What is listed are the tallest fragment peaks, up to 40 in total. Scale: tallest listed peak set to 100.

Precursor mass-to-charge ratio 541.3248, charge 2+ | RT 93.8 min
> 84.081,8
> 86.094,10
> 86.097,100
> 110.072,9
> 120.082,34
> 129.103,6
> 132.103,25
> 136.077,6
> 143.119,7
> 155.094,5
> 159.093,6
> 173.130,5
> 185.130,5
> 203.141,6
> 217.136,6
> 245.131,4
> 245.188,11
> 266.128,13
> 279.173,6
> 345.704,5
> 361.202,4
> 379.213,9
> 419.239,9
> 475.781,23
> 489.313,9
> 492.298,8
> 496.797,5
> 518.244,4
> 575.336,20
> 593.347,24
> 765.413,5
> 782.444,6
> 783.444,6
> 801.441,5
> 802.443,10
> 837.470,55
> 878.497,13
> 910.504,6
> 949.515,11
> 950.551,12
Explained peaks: 132.103 [y1]; 245.188 [y2]; 489.313 [y4]; 266.128 [b2]; 379.213 [b3]; 492.298 [b4]; 593.347 [b5]; 345.704 [b6++]; 837.470 [b7]; 419.239 [b7++]; 950.551 [b8]; 475.781 [b8++]; 361.202 [b3-H2O]; 575.336 [b5-H2O]; 217.136 [internal PF-CO]; 245.131 [internal PF]; 86.097 [Imm-L/I]; 110.072 [Imm-H]; 120.082 [Imm-F]
Interpretation: HQILTPFLL - confident
Modifications: none | Formula: C53H84N12O12 | Calculated mass: 1080.6332 Da | Intensity explained: 73% | Source protein: Lymphoid-specific helicase (HELLS, Q9NRZ9) | Position in protein: 441-449 | Neutral mass: 1080.635 Da

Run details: Derived from Homo sapiens. Conditions of this sample: run type: fraction series; strain: SK-N-MC expressing HLA-A*02:01; material: cells; health: Ewing sarcoma; treatment: interferon gamma; dose: 100 IU/mL; time: 24 h; extract: HLA class I peptides (bb7.2 immunoprecipitation); fraction: 1. Protease digestion: not performed. Instrument and fragmentation method: Orbitrap Fusion, HCD.